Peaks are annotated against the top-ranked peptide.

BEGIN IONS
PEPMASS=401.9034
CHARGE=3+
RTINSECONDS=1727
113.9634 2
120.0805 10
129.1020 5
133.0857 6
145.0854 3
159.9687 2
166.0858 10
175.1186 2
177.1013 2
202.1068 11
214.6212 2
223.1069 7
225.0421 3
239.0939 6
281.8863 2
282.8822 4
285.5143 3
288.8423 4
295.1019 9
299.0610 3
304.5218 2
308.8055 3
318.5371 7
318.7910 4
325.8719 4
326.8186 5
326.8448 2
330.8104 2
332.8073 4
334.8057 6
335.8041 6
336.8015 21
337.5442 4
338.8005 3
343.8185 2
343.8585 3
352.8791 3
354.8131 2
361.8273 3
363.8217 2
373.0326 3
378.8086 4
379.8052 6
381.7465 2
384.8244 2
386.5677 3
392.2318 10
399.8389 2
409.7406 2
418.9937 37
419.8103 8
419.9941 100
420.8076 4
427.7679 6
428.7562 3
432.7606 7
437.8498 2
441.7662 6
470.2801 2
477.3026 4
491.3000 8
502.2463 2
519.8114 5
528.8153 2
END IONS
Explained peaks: 392.23 [b6(2+)]; 120.08 [imm F]; 166.09 [y1]; 491.30 [b8(2+)]; 223.11 [y2]; 432.76 [b7-18(2+)]; 441.77 [b7(2+)]; 519.81 [b9(2+)]; 214.62 [b3(2+)]
First choice: RRDVQKVVGF (0.99)
Modifications: none | Elemental formula: C53H90N18O14 | Precursor error: -0.0 ppm | From protein: Protein transport protein Sec24C (SEC24C, P53992) | Taxon: Homo sapiens | Neutral mass: 1202.688 Da

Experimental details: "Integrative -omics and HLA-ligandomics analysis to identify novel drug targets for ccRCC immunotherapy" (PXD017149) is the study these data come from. Species: Homo sapiens. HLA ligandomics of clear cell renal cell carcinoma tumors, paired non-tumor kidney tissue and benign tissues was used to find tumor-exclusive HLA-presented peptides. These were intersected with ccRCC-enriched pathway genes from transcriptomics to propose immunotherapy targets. Sample conditions: material: tumor tissue; clinical group: clear cell renal cell carcinoma; extract: HLA class I peptides (W6/32 immunoprecipitation). Data were acquired on peptides that had not been treated with a protease. Data were collected with HCD fragmentation on LTQ Orbitrap.